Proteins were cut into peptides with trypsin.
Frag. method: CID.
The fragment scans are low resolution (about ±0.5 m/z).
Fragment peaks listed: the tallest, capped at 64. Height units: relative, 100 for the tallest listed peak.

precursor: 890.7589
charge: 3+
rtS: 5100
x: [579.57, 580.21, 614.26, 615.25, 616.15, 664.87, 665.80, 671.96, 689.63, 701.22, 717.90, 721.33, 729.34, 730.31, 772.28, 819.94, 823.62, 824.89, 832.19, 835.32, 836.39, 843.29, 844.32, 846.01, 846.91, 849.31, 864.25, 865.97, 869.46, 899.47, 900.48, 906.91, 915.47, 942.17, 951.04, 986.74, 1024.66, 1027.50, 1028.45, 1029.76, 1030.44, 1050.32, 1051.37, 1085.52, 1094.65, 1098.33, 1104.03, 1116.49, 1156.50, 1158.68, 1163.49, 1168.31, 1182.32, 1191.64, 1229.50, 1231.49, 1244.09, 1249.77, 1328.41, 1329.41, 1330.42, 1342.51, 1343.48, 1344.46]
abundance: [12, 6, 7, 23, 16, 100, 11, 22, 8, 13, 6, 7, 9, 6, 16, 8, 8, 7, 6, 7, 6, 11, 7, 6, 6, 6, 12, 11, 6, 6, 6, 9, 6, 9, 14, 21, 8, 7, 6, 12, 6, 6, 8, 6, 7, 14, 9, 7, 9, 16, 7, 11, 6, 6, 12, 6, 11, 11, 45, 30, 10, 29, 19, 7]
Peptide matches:
#1 IAMPC[Carbamidomethyl]LC[Carbamidomethyl]AIAGALPPDYVDASYSSK | fairly confident, 90%
Precursor error: +0.4 ppm
Intensity explained: 39%
Backbone bonds with an ion: 4 of 24
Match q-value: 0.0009
Neutral mass: 2669.255 Da
Fragment assignments: 1231.49 is y11; 1328.41 is y12 +P; 664.87 is y12^2; 721.33 is y13^2 +L; 1030.44 is b9; 1229.50 is b12 +AGA; 615.25 is b12^2; 1342.51 is b13 +L; 671.96 is b13^2; 1329.41 is y12 iso1; 1343.48 is b13 iso1